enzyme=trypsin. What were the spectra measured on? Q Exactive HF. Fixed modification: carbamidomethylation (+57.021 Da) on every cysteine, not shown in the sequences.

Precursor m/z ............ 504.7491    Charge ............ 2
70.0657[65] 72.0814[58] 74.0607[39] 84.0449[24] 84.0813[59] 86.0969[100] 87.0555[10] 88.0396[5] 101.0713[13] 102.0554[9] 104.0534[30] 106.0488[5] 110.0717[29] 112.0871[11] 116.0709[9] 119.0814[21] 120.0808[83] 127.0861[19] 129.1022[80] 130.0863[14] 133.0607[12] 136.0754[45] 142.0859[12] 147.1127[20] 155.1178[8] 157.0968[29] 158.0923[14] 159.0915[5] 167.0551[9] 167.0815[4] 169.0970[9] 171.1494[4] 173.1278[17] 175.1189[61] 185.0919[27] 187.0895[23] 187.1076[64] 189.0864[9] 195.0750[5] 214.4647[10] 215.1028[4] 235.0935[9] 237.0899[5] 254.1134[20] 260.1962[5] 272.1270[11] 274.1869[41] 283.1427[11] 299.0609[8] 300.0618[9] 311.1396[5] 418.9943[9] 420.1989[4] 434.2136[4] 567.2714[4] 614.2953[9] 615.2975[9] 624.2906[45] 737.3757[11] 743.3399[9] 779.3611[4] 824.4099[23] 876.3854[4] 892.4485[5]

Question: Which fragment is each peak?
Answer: 175.1189 y1 +R, 420.1989 y3 +MN, 567.2714 y4 +F, 624.2906 y5 +G, 737.3757 y6 +I, 824.4099 y7 +S, 185.0919 b2 +SP, 272.1270 b3 +S, 158.0923 y1-NH3, 167.0815 b2-H2O, 254.1134 b3-H2O, 157.0968 a2, 70.0657 imm P, 86.0969 imm L/I, 87.0555 imm N, 104.0534 imm M, 112.0871 imm R-NH3, 120.0808 imm F

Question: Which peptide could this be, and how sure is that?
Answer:
1. SPSIGFMNR - 0.99

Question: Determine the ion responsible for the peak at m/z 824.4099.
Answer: At m/z 824.4099 the ion is y7, which denotes the last 7 residues (SIGFMNR), charge 1+.

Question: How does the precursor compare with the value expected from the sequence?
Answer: The calculated m/z is 504.7502, so the error is -2.2 ppm.